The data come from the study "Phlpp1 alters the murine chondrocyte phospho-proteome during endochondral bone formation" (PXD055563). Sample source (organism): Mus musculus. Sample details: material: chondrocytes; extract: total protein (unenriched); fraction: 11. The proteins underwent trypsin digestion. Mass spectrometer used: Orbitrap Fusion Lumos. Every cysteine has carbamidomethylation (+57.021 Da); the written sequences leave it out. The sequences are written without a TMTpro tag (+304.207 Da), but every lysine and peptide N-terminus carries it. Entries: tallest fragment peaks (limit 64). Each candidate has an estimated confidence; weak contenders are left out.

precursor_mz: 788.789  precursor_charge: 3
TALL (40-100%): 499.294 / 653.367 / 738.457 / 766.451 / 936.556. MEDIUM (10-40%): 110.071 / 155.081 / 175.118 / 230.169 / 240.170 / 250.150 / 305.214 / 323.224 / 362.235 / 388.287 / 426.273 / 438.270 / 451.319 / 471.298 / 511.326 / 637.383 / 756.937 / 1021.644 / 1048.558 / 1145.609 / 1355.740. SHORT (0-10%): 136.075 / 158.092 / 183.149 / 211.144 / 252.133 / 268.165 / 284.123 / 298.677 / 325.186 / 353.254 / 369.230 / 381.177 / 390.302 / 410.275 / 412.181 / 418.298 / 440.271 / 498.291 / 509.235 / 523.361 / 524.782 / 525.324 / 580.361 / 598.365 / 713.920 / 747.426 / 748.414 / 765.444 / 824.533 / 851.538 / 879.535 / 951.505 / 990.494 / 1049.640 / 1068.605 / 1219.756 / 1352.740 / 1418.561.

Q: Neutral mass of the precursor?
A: With 1.00728 as the proton mass, (m/z − 1.00728) × 3 = 2363.345 Da.

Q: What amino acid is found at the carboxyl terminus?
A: K (lysine).

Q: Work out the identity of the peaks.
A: 451.319 (y1) | 580.361 (y2) | 637.383 (y3) | 765.444 (y4) | 951.505 (y6) | 1048.558 (y7) | 524.782 (y7++) | 1145.609 (y8) | 362.235 (b1) | 499.294 (b2) | 250.150 (b2++) | 298.677 (b3++) | 653.367 (b4) | 766.451 (b5) | 879.535 (b6) | 440.271 (b6++) | 936.556 (b7) | 1049.640 (b8) | 525.324 (b8++) | 1219.756 (b10) | 747.426 (y4-H2O) | 748.414 (y4-NH3) | 471.298 (a2) | 738.457 (a5) | 851.538 (a6) | 1021.644 (a8) | 155.081 (int. PG) | 252.133 (int. GPP) | 268.165 (int. PGL) | 284.123 (int. PGE) | 381.177 (int. PPGE) | 412.181 (int. PGEQ) | 438.270 (int. PGLIG) | 509.235 (int. PPGEQ) | 110.071 (immonium H) | 305.214 (whole tag)

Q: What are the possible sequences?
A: GHPGLIGLIGPPGEQGEK, probability 99%

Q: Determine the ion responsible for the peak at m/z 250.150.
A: Peak at m/z 250.150, assigned b2++: the first 2 residues (GH), charge 2+.

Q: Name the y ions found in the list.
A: y1, y2, y3, y4, y6, y7 and y8.